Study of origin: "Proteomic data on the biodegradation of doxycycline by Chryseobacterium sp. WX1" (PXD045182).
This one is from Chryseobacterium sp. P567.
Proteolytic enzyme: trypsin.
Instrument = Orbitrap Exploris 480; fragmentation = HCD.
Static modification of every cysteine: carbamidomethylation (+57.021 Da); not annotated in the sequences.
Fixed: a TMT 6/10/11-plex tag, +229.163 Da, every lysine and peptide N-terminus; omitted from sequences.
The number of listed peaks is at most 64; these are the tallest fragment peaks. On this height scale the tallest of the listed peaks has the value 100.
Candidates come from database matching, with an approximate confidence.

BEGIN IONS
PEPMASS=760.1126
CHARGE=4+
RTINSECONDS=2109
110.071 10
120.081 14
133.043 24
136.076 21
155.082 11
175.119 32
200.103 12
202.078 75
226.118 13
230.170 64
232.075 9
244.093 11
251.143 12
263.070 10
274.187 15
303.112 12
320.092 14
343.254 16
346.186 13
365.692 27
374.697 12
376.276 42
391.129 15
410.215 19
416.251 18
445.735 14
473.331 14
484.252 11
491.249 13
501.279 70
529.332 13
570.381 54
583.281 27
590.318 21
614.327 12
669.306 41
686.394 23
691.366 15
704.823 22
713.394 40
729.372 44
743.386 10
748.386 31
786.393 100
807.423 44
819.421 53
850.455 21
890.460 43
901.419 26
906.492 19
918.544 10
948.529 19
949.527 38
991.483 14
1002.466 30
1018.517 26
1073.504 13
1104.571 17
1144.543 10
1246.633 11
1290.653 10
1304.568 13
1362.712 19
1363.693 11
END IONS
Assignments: 133.043 is imm. C(cam) | 175.119 is y1 | 200.103 is internal GAA | 230.170 is tag ion | 244.093 is internal DGA | 251.143 is y4++ | 303.112 is internal CAA | 320.092 is internal M(ox)DG | 391.129 is internal QM(ox)D | 484.252 is y4-NH3 | 491.249 is b2 | 501.279 is y4 | 590.318 is b3 | 691.366 is b4 | 729.372 is y6 | 748.386 is b5 | 786.393 is y7 | 819.421 is b6 | 890.460 is b7 | 901.419 is y8 | 1002.466 is y9 | 1018.517 is b8 | 1073.504 is y10 | 1144.543 is y11 | 1304.568 is y12
Rank 1: NM(ox)VTGAAQM(ox)DGAILVCAATDGPMPQTR
Probability: 99%
Cleavages seen: 16 of 26
Protein match: Elongation factor Tu (tuf, A0A0N0ZV85)
Measured neutral mass: 3036.421 Da
Stretches of unproven order: N1-M2, M9-V15, P22-M23, P24-T26